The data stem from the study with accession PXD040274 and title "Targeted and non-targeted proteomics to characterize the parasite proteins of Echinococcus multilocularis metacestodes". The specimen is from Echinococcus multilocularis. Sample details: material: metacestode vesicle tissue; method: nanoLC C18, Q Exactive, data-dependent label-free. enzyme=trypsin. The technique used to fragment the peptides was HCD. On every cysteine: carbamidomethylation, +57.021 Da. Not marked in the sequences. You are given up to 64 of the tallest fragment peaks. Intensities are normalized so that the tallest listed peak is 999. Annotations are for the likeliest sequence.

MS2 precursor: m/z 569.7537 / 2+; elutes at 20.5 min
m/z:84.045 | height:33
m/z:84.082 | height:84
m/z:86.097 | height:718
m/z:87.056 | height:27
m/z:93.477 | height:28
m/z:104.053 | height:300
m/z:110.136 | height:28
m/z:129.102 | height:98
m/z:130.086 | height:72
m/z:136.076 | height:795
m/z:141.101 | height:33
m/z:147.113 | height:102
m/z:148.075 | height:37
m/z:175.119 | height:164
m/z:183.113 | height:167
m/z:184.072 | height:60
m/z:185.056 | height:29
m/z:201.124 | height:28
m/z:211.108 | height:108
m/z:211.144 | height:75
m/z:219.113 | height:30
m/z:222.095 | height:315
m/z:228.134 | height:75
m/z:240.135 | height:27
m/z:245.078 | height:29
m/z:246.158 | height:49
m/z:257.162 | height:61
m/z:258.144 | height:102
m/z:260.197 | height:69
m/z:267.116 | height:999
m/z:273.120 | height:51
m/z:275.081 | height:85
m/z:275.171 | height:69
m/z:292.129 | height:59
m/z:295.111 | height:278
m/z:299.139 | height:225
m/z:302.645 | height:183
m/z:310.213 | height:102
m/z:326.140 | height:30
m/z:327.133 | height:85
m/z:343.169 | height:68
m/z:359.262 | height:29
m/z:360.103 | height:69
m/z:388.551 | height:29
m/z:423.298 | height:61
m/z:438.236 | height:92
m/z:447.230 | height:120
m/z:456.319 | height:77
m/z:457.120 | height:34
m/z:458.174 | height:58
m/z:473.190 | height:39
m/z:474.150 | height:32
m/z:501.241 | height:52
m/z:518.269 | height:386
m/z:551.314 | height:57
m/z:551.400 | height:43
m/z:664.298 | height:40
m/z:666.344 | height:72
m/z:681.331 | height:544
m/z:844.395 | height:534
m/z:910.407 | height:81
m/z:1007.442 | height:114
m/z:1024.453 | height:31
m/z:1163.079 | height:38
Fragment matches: y1 +R at 175.119, y2 +A at 246.158, y4 +SN at 447.230, y5 +A at 518.269, y6 +Y at 681.331, y7 +Y at 844.395, b2 +MY at 295.111, b3 +Y at 458.174, y3-NH3 at 343.169, y5-NH3 at 501.241, y6-NH3 at 664.298, a2 at 267.116, internal-ASN at 273.120, internal-YY-CO at 299.139, internal-YY at 327.133, imm(N) at 87.056, imm(M) at 104.053, imm(Y) at 136.076
Best candidate: MYYYASNAR
ID confidence: 99%
Other possibilities: nothing close
PTMs: none
Elemental formula: C51H71N13O15S
Precursor mass error: +1.3 ppm
Bonds covered: 6 of 8
From protein: Expressed conserved protein (EmuJ_000756700, A0A068YCT4)
Location: 347-355
Taxon: Echinococcus multilocularis
Observed mass: 1137.493 Da